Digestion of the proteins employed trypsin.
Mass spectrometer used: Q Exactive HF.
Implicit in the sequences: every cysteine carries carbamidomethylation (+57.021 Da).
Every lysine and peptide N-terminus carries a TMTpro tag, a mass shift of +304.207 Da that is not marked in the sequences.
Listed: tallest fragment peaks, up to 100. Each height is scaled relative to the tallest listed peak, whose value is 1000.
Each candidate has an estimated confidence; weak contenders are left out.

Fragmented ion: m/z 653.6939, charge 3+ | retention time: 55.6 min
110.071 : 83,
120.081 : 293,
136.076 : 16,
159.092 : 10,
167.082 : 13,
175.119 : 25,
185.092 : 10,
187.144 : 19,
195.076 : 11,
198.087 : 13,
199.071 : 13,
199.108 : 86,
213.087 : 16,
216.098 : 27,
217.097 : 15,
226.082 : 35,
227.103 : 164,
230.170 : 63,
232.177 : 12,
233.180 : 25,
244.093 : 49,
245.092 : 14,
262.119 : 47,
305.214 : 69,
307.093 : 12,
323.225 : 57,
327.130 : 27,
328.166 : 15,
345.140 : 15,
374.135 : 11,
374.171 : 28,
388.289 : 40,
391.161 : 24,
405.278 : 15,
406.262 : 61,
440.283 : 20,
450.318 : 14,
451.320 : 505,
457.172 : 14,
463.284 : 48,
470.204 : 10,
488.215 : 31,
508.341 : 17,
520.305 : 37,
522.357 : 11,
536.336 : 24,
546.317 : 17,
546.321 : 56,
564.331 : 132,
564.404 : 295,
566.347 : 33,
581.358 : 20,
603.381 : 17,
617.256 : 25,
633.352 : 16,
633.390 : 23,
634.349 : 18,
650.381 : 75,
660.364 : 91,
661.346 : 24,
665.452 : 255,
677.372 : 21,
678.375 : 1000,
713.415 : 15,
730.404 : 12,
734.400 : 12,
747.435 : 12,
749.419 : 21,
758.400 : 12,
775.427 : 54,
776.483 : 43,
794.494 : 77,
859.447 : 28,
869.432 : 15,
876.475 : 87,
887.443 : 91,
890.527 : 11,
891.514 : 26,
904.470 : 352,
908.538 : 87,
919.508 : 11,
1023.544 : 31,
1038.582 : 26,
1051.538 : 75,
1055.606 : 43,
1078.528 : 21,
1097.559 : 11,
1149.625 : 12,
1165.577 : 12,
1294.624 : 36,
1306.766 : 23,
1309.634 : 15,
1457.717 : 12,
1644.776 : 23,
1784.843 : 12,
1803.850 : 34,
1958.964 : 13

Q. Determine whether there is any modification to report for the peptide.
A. Nope.

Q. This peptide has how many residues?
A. It contains 12 residues.

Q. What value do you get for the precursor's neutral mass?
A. A neutral mass of 1958.060 Da follows from (m/z − 1.00728) × 3.

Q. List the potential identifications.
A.
#1 TGTNPEFNETLK (99%)

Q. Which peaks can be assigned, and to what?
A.
120.081	Imm-F
198.087	int TN-H2O
199.108	int PE-CO
216.098	int TN
226.082	int NE-H2O
227.103	int PE
244.093	int NE
262.119	int FN
305.214	whole tag
327.130	int NET-H2O
345.140	int NET
374.171	int PEF
391.161	int EFN
406.262	b1+
451.320	y1+
463.284	b2+
488.215	int NPEF
536.336	a3+
546.321	b3-H2O+
564.331	b3+
564.404	y2+
617.256	int PEFNE
650.381	a4+
660.364	b4-H2O+
661.346	b4-NH3+
665.452	y3+
678.375	b4+
747.435	a5+
758.400	b5-NH3+
775.427	b5+
776.483	y4-H2O+
794.494	y4+
876.475	a6+
887.443	b6-NH3+
890.527	y5-H2O+
891.514	y5-NH3+
904.470	b6+
908.538	y5+
1023.544	a7+
1038.582	y6-NH3+
1051.538	b7+
1055.606	y6+
1165.577	b8+
1294.624	b9+